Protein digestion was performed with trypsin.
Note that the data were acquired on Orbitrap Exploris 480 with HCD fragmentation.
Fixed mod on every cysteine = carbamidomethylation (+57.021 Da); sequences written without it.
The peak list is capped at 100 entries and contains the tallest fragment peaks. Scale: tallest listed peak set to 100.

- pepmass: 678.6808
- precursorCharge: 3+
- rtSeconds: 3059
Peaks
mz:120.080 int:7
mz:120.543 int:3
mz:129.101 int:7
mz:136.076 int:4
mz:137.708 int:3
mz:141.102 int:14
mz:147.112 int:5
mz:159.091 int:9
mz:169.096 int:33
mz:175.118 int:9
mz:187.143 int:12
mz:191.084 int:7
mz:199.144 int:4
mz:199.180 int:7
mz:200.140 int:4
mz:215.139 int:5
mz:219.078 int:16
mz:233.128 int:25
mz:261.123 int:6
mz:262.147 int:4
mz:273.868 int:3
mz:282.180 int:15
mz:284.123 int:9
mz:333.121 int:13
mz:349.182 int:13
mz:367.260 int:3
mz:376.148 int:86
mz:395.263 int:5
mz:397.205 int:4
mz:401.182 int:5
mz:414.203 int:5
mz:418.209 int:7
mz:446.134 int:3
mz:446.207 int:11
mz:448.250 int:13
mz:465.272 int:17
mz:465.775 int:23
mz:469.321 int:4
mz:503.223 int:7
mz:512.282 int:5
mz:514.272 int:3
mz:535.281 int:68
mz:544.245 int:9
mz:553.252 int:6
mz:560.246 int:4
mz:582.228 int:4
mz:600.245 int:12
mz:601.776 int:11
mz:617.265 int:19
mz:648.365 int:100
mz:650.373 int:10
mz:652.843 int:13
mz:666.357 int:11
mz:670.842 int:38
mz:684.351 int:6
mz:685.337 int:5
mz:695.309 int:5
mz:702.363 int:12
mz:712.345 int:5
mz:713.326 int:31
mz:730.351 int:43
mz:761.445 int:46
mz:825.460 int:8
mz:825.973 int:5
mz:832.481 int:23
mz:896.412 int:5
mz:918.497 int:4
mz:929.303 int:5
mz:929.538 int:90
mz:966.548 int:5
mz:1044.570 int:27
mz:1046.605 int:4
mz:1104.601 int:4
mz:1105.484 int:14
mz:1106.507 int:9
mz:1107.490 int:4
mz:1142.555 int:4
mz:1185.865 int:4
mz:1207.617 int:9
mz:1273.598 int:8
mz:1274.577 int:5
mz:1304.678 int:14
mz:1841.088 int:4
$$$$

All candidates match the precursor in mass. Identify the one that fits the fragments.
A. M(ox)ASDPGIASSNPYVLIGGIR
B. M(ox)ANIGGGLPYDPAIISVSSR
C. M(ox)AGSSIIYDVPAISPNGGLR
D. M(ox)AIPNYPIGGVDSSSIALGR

B

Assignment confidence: very high
Identified fragments: 136.076 (immonium Y), 141.102 (internal PA-CO), 169.096 (internal PA), 175.118 (y(1)), 191.084 (a(2)), 219.078 (b(2)), 233.128 (internal PY-CO), 261.123 (internal PY), 262.147 (y(2)), 282.180 (internal PAI), 284.123 (internal DPA), 333.121 (b(3)), 349.182 (y(3)), 376.148 (internal PYD), 395.263 (internal PAII), 397.205 (internal DPAI), 418.209 (a(4)), 446.207 (b(4)), 448.250 (y(4)), 465.272 (y(9)^2+), 503.223 (b(5)), 514.272 (y(10)-NH3^2+), 535.281 (y(5)), 560.246 (b(6)), 600.245 (b(7)-NH3), 617.265 (b(7)), 648.365 (y(6)), 652.843 (y(12)^2+), 666.357 (b(8)-CH4SO), 712.345 (b(8)-H2O), 713.326 (b(8)-NH3), 730.351 (b(8)), 761.445 (y(7)), 832.481 (y(8)), 929.538 (y(9)), 1044.570 (y(10)), 1105.484 (b(11)), 1207.617 (y(11)), 1304.678 (y(12))